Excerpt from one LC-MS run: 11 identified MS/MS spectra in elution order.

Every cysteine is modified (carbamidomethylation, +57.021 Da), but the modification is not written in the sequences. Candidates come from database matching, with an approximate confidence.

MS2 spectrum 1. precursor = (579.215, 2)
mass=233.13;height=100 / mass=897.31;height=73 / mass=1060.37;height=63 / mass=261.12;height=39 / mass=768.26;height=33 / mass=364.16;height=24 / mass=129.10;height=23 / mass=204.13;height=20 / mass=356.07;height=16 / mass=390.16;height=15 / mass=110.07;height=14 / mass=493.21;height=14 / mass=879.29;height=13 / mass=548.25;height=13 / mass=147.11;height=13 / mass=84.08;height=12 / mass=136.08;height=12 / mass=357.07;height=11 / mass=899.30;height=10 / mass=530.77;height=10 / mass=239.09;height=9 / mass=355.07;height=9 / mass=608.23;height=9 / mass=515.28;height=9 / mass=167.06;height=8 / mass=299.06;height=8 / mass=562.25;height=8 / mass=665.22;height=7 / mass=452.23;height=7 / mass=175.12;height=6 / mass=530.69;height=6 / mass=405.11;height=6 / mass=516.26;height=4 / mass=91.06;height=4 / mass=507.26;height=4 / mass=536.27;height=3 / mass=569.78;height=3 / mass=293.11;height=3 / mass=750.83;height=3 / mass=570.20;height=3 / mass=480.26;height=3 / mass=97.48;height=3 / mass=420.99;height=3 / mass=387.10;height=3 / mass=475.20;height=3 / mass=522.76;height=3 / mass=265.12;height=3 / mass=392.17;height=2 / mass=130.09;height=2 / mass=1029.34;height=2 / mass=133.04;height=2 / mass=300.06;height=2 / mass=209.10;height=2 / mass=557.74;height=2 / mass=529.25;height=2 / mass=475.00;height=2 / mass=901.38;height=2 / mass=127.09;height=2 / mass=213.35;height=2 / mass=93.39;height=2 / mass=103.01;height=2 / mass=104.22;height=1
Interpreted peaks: 147.11 is y1 +K, 204.13 is y2 +G, 364.16 is y3 +C, 493.21 is y4 +E, 608.23 is y5 +D, 768.26 is y6 +C, 897.31 is y7 +E, 1060.37 is y8 +Y, 530.69 is y8^2+, 261.12 is b2 +PY, 390.16 is b3 +E, 665.22 is b5 +CD, 129.10 is y1-H2O, 130.09 is y1-NH3, 475.20 is y4-H2O, 879.29 is y7-H2O, 233.13 is a2, 570.20 is precursor-H2O^2+, 265.12 is int. YE-CO, 293.11 is int. YE, 387.10 is int. ECD-H2O, 405.11 is int. ECD, 84.08 is immonium K-NH3, 133.04 is immonium C(cam), 136.08 is immonium Y
Peptide call: PYECDECGK [0.99]
Intensity explained: 72% | Order taken from the database: none

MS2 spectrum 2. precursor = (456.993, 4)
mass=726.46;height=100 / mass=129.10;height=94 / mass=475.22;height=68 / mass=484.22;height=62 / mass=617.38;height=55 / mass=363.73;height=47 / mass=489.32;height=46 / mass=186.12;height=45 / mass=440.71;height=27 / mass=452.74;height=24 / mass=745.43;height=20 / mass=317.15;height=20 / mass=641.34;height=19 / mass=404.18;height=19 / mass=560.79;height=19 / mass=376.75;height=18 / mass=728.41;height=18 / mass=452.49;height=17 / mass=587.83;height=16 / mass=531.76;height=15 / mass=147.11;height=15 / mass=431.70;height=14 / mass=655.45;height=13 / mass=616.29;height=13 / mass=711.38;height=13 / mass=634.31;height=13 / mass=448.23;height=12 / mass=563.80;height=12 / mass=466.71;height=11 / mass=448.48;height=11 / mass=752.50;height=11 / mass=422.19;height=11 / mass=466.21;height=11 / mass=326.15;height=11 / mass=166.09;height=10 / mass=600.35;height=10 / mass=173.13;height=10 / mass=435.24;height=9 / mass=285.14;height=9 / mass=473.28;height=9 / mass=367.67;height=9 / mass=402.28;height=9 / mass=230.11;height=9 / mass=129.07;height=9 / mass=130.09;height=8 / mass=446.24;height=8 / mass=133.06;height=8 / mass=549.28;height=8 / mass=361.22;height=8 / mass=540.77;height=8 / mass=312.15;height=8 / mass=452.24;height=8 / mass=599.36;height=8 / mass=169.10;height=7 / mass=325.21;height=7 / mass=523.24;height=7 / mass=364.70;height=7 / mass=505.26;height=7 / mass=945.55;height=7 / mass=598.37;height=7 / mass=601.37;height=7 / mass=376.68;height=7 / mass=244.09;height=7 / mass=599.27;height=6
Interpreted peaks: 147.11 is y1 +K, 402.28 is y3 +VR, 489.32 is y4 +S, 617.38 is y5 +Q, 745.43 is y6 +Q, 945.55 is y8 +SL, 473.28 is y8^2+, 587.83 is y10^2+ +TQ, 285.14 is b2 +HF, 422.19 is b3 +H, 523.24 is b4 +T, 326.15 is b5^2+ +Q, 376.68 is b6^2+ +T, 440.71 is b7^2+ +Q, 484.22 is b8^2+ +S, 540.77 is b9^2+ +L, 129.10 is y1-H2O, 130.09 is y1-NH3, 599.36 is y5-H2O, 600.35 is y5-NH3, 728.41 is y6-NH3, 364.70 is y6-NH3^2+, 404.18 is b3-H2O, 317.15 is b5-H2O^2+, 367.67 is b6-H2O^2+, 431.70 is b7-H2O^2+, 475.22 is b8-H2O^2+, 531.76 is b9-H2O^2+, 452.49 is precursor-H2O^4+, 452.74 is precursor-NH3^4+, 230.11 is int. TQ
Peptide call: HFHTQTQSLQQSVRK [0.99]
Intensity explained: 57% | Organism: Homo sapiens | Order taken from the database: H1-F2, V13-R14

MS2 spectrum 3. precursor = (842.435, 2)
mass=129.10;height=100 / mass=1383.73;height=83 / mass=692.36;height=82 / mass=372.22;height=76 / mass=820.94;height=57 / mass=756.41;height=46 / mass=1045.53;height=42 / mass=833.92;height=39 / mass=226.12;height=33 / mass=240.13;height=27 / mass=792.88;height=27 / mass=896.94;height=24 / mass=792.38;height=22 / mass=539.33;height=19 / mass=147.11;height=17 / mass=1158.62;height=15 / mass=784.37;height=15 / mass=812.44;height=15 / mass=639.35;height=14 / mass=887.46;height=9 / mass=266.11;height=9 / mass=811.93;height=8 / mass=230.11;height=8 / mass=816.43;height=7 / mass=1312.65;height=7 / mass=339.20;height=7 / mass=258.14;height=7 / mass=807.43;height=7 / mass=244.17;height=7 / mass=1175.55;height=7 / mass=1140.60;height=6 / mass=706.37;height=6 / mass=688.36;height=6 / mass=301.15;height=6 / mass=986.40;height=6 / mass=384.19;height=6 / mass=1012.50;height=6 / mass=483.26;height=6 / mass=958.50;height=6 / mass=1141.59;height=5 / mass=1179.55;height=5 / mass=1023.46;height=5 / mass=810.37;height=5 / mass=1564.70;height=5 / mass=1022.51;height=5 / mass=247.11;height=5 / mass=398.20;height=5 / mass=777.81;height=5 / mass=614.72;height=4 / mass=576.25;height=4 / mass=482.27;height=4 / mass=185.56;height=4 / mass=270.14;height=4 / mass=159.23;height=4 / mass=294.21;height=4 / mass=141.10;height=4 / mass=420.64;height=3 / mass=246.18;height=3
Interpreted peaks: 147.11 is y1 +K, 372.22 is y3 +PQ, 688.36 is y6 +STQ, 816.43 is y7 +Q, 887.46 is y8 +A, 958.50 is y9 +A, 1045.53 is y10 +S, 1158.62 is y11 +I, 1383.73 is y13 +PQ, 692.36 is y13^2+, 756.41 is y14^2+ +K, 301.15 is b2 +(carb)-EK, 398.20 is b3 +P, 639.35 is b5 +QI, 1312.65 is b12, 129.10 is y1-H2O, 258.14 is y2-NH3, 482.27 is y4-H2O, 483.26 is y4-NH3, 1140.60 is y11-H2O, 1141.59 is y11-NH3, 833.92 is precursor-NH3^2+, 226.12 is int. PQ, 230.11 is int. TQ, 339.20 is int. PQI
Peptide call: (carb)-EKPQISAAQSTQPQK [0.99]
Intensity explained: 65% | Organism: Homo sapiens | Order taken from the database: S10-Q12, P13-Q14

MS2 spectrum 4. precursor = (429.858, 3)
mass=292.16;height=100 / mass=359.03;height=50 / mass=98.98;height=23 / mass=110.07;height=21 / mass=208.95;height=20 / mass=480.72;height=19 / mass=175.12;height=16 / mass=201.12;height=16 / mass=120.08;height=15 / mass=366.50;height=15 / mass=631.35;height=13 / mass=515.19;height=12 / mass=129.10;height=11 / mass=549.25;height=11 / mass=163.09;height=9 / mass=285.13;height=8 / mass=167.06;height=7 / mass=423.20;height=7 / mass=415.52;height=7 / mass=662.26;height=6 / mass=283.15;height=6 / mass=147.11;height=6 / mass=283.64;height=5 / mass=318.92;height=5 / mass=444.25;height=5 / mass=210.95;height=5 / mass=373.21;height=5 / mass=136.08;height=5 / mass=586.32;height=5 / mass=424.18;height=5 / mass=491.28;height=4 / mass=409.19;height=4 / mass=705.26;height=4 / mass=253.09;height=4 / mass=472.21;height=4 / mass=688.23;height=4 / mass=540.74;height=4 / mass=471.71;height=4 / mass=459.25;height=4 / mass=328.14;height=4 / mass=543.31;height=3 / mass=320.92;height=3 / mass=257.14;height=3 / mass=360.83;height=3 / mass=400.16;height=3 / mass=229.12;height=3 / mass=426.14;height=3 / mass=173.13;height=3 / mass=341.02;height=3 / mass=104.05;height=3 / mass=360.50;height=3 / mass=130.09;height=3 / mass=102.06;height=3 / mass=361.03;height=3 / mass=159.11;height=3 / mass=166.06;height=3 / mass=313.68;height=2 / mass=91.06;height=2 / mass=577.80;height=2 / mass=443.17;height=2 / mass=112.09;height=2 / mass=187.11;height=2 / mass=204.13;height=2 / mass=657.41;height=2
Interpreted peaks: 175.12 is y1 +R, 292.16 is y4^2+ +HRD, 423.20 is y6^2+ +FD, 480.72 is y7^2+ +D, 549.25 is y8^2+ +H, 366.50 is y8^3+, 328.14 is b2 +(carb)-FH, 443.17 is b3 +D, 705.26 is b5 +FD, 283.15 is y4-H2O^2+, 283.64 is y4-NH3^2+, 471.71 is y7-H2O^2+, 472.21 is y7-NH3^2+, 540.74 is y8-NH3^2+, 163.09 is a1, 424.18 is precursor-NH3^3+, 253.09 is int. HD, 400.16 is int. HDF, 409.19 is int. DHR, 515.19 is int. HDFD, 110.07 is immonium H, 112.09 is immonium R-NH3, 120.08 is immonium F
Peptide call: (carb)-FHDFDHRDR [0.95]
Intensity explained: 51% | Order taken from the database: F4-D5, H6-D8

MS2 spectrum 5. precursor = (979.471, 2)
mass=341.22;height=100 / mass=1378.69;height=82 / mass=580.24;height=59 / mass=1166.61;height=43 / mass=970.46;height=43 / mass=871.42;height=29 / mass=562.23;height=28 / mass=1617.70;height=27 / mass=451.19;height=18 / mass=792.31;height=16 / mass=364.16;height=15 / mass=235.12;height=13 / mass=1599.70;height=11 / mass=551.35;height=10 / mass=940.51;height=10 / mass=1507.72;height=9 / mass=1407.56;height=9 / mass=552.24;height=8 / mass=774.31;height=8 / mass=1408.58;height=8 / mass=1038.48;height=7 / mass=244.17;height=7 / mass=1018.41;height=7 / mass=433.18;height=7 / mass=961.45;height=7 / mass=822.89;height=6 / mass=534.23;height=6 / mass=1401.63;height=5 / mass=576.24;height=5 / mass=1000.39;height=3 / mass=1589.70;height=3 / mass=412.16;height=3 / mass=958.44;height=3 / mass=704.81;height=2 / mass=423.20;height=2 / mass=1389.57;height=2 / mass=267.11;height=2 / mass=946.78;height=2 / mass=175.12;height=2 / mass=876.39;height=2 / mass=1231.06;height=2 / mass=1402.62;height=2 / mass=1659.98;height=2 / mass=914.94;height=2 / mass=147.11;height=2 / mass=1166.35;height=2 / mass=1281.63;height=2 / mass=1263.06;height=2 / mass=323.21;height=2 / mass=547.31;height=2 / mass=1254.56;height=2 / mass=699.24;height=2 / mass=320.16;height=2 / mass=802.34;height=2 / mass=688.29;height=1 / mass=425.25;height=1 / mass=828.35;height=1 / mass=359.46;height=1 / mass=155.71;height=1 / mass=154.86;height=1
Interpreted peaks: 147.11 is y1 +K, 244.17 is y2 +P, 341.22 is y3 +P, 551.35 is y5 +PI, 940.51 is y8 +PYE, 1166.61 is y10 +PE, 1281.63 is y11 +D, 1378.69 is y12 +P, 1507.72 is y13 +E, 822.89 is y14^2+ +H, 871.42 is y15^2+ +P, 914.94 is y16^2+ +S, 451.19 is b4, 580.24 is b5 +E, 792.31 is b7 +PD, 1018.41 is b9 +PE, 1407.56 is b12 +PYE, 1617.70 is b14 +PI, 323.21 is y3-H2O, 433.18 is b4-H2O, 562.23 is b5-H2O, 774.31 is b7-H2O, 1599.70 is b14-H2O, 423.20 is a4, 552.24 is a5, 970.46 is precursor-H2O^2+, 235.12 is int. PH, 267.11 is int. HE, 364.16 is int. PHE
Peptide call: ESPHEPDPEPYEPIPPK [0.90]
Intensity explained: 87% | Organism: Homo sapiens | Order taken from the database: P8-E9, P10-E12, P13-I14

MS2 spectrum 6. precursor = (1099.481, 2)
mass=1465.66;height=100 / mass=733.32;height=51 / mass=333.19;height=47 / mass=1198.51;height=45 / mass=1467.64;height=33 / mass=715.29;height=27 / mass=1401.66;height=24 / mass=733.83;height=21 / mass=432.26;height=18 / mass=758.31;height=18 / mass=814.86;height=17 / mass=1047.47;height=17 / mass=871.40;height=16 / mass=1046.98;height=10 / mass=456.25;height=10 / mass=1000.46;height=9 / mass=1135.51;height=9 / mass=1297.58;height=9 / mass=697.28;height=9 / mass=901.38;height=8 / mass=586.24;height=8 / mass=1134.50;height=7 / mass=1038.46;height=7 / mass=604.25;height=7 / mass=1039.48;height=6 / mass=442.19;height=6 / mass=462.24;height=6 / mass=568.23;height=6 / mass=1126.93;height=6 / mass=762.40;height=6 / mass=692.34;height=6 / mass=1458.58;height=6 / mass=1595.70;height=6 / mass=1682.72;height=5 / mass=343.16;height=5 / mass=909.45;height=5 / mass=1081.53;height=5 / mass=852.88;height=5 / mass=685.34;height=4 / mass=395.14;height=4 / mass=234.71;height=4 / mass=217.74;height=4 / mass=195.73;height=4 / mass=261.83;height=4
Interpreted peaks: 333.19 is y3 +GTR, 432.26 is y4 +V, 762.40 is y7 +CGI, 909.45 is y8 +M(ox), 1038.46 is y9 +E, 1198.51 is y10 +C, 1297.58 is y11 +V, 1465.66 is y13 +PA, 733.32 is y13^2+, 604.25 is b7, 901.38 is b10 +EPA, 1000.46 is b11 +V, 1401.66 is y13-CH4SO, 1046.98 is y20-H2O^2+, 442.19 is b5-H2O, 586.24 is b7-H2O, 715.29 is b8-H2O, 1047.47 is y20-H2O^2+ iso1
Peptide call: SLDGSGSEPAVCEM(ox)CGIVGTR [0.90]
Intensity explained: 64% | Organism: Homo sapiens | Order taken from the database: S1-S7, P9-A10, C15-I17, G19-R21

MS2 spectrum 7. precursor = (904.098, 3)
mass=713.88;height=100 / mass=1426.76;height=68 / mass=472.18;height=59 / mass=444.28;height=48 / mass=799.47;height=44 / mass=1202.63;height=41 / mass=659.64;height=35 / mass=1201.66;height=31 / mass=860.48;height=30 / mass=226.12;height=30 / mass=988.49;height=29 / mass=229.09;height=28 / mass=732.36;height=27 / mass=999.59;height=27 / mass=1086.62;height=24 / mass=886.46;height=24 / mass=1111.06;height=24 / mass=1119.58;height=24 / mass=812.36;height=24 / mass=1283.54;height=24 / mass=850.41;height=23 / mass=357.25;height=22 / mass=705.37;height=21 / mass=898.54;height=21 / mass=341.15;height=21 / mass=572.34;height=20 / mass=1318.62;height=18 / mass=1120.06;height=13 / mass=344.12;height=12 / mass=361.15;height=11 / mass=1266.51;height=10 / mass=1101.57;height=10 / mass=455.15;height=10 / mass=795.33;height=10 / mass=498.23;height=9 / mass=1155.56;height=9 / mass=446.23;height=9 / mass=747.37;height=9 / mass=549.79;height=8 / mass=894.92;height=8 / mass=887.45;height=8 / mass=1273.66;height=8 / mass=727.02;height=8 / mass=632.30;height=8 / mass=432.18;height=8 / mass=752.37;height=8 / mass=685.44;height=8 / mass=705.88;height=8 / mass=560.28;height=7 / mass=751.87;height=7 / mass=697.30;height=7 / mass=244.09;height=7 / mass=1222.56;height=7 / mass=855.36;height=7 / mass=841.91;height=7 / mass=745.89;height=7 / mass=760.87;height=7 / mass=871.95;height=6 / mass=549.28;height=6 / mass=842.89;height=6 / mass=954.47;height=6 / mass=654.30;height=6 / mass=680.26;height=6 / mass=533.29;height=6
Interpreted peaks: 357.25 is y3 +PLK, 444.28 is y4 +S, 572.34 is y5 +Q, 685.44 is y6 +L, 799.47 is y7 +N, 898.54 is y8 +V, 999.59 is y9 +T, 1086.62 is y10 +S, 1201.66 is y11 +D, 1426.76 is y13 +PQ, 713.88 is y13^2+, 1119.58 is y21^2+, 229.09 is b2 +NN, 344.12 is b3 +D, 472.18 is b4 +Q, 697.30 is b6 +PQ, 855.36 is b8 +SA, 1283.54 is b12, 705.37 is y13-NH3^2+, 954.47 is y18-H2O^2+, 1111.06 is y21-NH3^2+, 455.15 is b4-NH3, 680.26 is b6-NH3, 1266.51 is b12-NH3, 226.12 is int. QP, 244.09 is int. DQ, 341.15 is int. DQP
Peptide call: NNDQPQSANANEPQDSTVNLQSPLK via the M+1 peak [0.90]
Intensity explained: 60% | Organism: Homo sapiens | Order taken from the database: P5-Q6, S7-A8, N9-E12, P13-Q14, P23-K25

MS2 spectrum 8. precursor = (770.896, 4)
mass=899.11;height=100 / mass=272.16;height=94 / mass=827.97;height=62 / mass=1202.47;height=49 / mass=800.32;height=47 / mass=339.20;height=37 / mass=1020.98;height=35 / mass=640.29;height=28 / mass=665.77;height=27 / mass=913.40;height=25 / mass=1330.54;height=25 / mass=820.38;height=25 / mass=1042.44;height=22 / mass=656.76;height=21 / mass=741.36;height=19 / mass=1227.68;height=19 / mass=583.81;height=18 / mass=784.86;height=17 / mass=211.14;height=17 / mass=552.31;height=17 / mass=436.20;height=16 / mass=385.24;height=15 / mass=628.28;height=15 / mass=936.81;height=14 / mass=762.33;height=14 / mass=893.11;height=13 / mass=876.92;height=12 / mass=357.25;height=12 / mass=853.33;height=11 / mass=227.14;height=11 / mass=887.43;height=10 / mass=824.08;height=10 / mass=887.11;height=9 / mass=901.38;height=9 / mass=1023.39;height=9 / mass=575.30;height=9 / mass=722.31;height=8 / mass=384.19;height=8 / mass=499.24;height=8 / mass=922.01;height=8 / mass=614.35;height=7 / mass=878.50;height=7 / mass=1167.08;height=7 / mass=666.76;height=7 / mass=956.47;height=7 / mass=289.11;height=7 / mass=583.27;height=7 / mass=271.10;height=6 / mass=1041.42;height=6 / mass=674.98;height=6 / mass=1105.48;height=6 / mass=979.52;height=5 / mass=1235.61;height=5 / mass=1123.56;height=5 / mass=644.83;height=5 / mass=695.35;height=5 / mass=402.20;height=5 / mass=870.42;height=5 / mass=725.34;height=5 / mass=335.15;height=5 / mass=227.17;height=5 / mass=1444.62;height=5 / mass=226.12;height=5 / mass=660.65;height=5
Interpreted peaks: 1227.68 is y10, 614.35 is y10^2+, 827.97 is y14^2+, 552.31 is y14^3+, 878.50 is y15^2+ +T, 922.01 is y16^2+ +S, 979.52 is y17^2+ +D, 1123.56 is y20^2+ +AGC, 1167.08 is y21^2+ +S, 1235.61 is y22^2+ +H, 824.08 is y22^3+, 899.11 is y24^3+ +PQ, 936.81 is y25^3+ +I, 272.16 is b3 +SAL, 385.24 is b4 +I, 357.25 is a4, 339.20 is int. IPQ, 741.36 is int. PQWSLE
Peptide call: SALIPQHSAGCDSTPTTKPQWSLELARK via the M+1 peak [0.90]
Intensity explained: 42% | Organism: Homo sapiens | Order taken from the database: S1-L3, P5-Q6, A9-C11, P15-K18, P19-K28

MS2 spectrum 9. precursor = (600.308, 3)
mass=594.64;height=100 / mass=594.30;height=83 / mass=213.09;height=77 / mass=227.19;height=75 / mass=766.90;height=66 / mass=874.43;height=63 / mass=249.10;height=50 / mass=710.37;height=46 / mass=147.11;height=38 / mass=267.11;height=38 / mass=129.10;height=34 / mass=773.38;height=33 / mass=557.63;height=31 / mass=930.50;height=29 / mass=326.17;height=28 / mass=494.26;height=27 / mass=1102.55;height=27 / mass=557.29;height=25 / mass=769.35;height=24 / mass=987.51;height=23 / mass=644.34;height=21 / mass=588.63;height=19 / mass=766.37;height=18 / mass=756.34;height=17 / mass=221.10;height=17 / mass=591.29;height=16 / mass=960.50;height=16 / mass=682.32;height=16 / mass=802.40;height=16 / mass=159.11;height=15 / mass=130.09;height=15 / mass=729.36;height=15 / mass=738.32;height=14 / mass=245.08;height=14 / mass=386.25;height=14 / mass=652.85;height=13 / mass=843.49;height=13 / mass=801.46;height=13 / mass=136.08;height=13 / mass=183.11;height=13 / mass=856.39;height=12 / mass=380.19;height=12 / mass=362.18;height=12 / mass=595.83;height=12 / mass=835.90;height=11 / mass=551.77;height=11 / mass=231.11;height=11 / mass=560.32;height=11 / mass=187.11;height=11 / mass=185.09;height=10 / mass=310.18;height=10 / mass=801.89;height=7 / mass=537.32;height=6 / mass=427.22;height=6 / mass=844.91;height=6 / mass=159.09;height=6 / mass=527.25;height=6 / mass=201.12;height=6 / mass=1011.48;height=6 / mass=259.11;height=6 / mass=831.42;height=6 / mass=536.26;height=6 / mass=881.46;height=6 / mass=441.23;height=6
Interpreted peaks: 147.11 is y1 +K, 560.32 is y5, 801.46 is y7 +QL, 930.50 is y8 +E, 595.83 is y10^2+ +FL, 652.85 is y11^2+ +N, 710.37 is y12^2+ +D, 766.90 is y13^2+ +I, 557.29 is y14^3+ +H, 267.11 is b2 +EH, 380.19 is b3 +I, 756.34 is b6 +DNF, 129.10 is y1-H2O, 130.09 is y1-NH3, 644.34 is y11-NH3^2+, 249.10 is b2-H2O, 362.18 is b3-H2O, 738.32 is b6-H2O, 594.30 is precursor-H2O^3+, 594.64 is precursor-NH3^3+, 557.63 is y14^3+ iso1
Peptide call: EHIDNFLEQLRAGEK [0.99]
Intensity explained: 48% | Organism: Homo sapiens | Order taken from the database: Q9-L10, R11-E14

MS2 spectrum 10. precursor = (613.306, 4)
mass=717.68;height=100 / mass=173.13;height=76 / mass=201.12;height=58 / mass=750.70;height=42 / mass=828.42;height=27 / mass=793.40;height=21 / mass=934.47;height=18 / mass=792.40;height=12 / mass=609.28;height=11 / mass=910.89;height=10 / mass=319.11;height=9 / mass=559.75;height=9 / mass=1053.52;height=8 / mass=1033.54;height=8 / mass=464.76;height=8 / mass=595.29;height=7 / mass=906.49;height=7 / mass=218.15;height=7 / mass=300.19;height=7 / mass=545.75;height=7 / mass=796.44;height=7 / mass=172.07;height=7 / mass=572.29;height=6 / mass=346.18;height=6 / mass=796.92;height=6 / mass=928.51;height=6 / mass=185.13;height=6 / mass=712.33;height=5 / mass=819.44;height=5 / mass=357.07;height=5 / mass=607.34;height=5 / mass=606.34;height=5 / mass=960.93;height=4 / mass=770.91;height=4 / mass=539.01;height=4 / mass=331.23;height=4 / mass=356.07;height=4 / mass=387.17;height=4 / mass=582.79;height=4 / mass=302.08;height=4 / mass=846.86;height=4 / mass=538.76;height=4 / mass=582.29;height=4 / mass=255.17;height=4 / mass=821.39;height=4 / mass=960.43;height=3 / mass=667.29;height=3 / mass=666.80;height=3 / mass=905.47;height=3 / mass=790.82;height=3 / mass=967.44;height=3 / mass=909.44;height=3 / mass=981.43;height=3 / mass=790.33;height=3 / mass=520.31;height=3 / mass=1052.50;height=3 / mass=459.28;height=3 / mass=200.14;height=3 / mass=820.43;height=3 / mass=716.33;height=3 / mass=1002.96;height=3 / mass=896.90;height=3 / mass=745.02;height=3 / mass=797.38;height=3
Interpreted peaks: 218.15 is y2 +AK, 331.23 is y3 +L, 819.44 is y7, 934.47 is y8 +D, 1033.54 is y9 +V, 717.68 is y17^3+, 750.70 is y18^3+ +V, 201.12 is b2 +SL, 300.19 is b3 +V, 745.02 is b18^3+, 200.14 is y2-H2O, 173.13 is a2, 185.13 is int. LA, 821.39 is int. PFREYQ
Peptide call: SLVPFREYQCHVDSCLQLAK [0.90]
Intensity explained: 54% | Organism: Homo sapiens | Order taken from the database: S1-L2, P4-H11, S14-Q17, A19-K20

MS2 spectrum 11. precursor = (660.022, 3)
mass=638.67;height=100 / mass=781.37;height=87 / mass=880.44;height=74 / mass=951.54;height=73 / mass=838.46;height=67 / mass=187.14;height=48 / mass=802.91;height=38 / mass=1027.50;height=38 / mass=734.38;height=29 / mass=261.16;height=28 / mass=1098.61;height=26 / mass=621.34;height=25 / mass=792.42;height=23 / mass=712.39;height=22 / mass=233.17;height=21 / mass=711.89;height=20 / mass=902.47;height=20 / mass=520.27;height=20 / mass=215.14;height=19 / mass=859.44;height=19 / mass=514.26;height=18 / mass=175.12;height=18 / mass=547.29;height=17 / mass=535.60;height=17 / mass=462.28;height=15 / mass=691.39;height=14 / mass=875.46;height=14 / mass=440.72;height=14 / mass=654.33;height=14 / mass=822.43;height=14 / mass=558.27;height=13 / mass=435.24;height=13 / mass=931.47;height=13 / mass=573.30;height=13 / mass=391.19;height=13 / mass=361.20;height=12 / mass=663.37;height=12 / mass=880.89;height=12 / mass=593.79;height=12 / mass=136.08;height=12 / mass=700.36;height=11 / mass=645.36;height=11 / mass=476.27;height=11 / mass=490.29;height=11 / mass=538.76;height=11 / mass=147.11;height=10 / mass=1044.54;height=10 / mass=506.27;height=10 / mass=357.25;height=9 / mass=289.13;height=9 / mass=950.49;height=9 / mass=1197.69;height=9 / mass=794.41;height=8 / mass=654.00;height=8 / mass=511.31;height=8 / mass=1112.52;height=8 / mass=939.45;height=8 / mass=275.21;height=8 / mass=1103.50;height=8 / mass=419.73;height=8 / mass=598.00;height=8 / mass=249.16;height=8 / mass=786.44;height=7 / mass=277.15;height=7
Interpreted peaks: 147.11 is y1 +K, 275.21 is y2 +K, 435.24 is y3 +C, 621.34 is y5 +SV, 781.37 is y6 +C, 391.19 is y6^2+, 880.44 is y7 +V, 440.72 is y7^2+, 1027.50 is y8 +F, 514.26 is y8^2+, 734.38 is y13^2+, 802.91 is y14^2+ +H, 535.60 is y14^3+, 859.44 is y15^2+ +L, 573.30 is y15^3+, 261.16 is b2 +FL, 511.31 is b4 +LH, 838.46 is b8, 419.73 is b8^2+, 951.54 is b9 +I, 476.27 is b9^2+, 1098.61 is b10 +F, 233.17 is a2, 289.13 is int. CK
Peptide call: FLLHGVGNIFVCSVCKK [0.90]
Intensity explained: 52% | Organism: Homo sapiens | Order taken from the database: F1-L2, G5-N8, S13-V14

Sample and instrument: The sample was taken from Homo sapiens. The sample: strain: U2OS; treatment: hydroxyurea; time: 24 h; extract: His10-SUMO-2 conjugate purification (denaturing). The enzyme used for digestion was trypsin. Fragmentation used: HCD.